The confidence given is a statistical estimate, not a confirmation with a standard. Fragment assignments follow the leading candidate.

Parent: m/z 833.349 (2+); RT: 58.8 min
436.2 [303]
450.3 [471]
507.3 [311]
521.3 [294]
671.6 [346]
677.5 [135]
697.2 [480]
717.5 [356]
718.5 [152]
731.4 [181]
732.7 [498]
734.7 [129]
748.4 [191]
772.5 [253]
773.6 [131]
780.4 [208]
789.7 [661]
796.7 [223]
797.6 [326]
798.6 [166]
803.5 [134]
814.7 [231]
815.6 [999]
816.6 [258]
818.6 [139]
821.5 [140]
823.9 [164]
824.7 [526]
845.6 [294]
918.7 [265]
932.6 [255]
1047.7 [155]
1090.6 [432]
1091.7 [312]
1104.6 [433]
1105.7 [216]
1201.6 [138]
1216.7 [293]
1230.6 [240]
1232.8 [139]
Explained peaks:
- 450.3: y3
- 521.3: y4
- 731.4: y6
- 845.6: y8
- 932.6: y9
- 1047.7: y10
- 1104.6: y11
- 1232.8: y12
- 697.2: y13^2+
- 732.7: y14^2+
- 821.5: b8
- 1216.7: b13
- 824.7: precursor-H2O^2+
- 1105.7: y11 isotope
Sequence: SDAC(+57.02)QGDSGGPLAC(+71.04)EK
Assignment confidence: likely
Observed mass: 1664.683 Da

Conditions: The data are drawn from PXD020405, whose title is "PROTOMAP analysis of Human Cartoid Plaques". Organism: Homo sapiens. The proteins underwent trypsin digestion. Peptide fragmentation: CID. Fragment masses are of low resolution, good to about 0.5 m/z.